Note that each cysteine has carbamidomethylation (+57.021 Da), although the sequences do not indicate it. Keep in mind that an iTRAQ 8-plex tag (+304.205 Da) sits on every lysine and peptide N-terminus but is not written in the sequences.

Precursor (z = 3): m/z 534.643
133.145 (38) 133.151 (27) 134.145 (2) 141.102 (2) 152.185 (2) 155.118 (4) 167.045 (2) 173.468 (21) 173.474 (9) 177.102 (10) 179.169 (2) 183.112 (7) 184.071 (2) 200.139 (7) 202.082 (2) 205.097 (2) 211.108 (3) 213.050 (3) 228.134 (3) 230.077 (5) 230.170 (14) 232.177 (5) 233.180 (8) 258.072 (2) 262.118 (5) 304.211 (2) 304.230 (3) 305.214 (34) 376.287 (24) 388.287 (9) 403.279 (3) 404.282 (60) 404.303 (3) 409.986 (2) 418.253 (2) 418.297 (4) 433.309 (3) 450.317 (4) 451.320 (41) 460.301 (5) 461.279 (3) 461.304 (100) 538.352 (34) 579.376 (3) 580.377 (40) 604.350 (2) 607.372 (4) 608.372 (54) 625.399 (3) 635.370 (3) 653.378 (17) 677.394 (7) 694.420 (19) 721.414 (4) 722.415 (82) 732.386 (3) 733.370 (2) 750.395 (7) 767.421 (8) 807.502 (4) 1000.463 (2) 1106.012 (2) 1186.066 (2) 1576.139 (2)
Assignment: VGFNINDSK (0.99)
Modified residues: only the fixed ones
Elemental formula: C57[13C]14H116N18[15N]2O21
Intensity explained: 71%
Cleavages seen: 8 of 8
Source protein: UPF0674 endoplasmic reticulum membrane protein YNR021W (YNR021W, P53723)
Neutral mass: 1600.907 Da
Order taken from the database: none
Fragment annotation: GF-CO internal 177.10; NI-CO internal 200.14; ND-CO internal 202.08; GF internal 205.10; NI internal 228.13; ND internal 230.08; FN internal 262.12; intact tag 305.21; a1+ 376.29; b1+ 404.28; a2+ 433.31; y1+ 451.32; b2+ 461.30; y2+ 538.35; a3+ 580.38; b3+ 608.37; y3-H2O+ 635.37; y3+ 653.38; a4+ 694.42; b4+ 722.42; y4-NH3+ 750.40; y4+ 767.42

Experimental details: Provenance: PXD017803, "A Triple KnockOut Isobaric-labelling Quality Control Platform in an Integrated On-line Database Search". Organism of origin: Saccharomyces cerevisiae. Cleavage enzyme: trypsin. How were the ions fragmented? By HCD.